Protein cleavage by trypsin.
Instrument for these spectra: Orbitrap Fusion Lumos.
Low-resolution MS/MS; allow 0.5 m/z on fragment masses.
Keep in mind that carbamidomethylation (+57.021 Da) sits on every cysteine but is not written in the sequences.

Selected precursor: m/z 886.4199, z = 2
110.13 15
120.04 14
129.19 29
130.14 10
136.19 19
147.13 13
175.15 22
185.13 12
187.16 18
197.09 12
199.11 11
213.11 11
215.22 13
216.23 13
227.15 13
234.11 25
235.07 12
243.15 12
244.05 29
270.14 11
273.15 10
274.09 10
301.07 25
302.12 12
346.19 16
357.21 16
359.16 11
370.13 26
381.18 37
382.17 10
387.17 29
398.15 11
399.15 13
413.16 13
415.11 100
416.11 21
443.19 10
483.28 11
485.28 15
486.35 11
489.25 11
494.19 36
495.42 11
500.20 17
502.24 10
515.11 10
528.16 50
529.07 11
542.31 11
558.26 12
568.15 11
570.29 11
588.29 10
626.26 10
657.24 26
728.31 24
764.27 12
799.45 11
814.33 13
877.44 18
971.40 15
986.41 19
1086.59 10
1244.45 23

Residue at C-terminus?
K (lysine).

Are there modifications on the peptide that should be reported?
Yes, an acetaldehyde adduct on the N-terminus.

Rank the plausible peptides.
{"[+26.0157]-CGGNLGTDGSVAYLFSK": "90%"}

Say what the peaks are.
m/z 415.11: b4
m/z 528.16: b5
m/z 381.18: y3
m/z 494.19: y4
m/z 387.17: a4
m/z 244.05: b2
m/z 657.24: y5
m/z 301.07: b3
m/z 234.11: y2
m/z 728.31: y6
m/z 1244.45: y12
m/z 416.11: b4 13C
m/z 877.44: p-18^2
m/z 500.20: a5
m/z 971.40: y9
m/z 120.04: F immonium
m/z 147.13: y1
m/z 398.15: b4-17
m/z 529.07: b5 13C
m/z 568.15: b6-17
m/z 273.15: a3
m/z 1086.59: y10
m/z 382.17: y3 13C

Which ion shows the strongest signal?
m/z 415.11 is due to b4, that is, the first 4 residues (CGGN), charge 1+.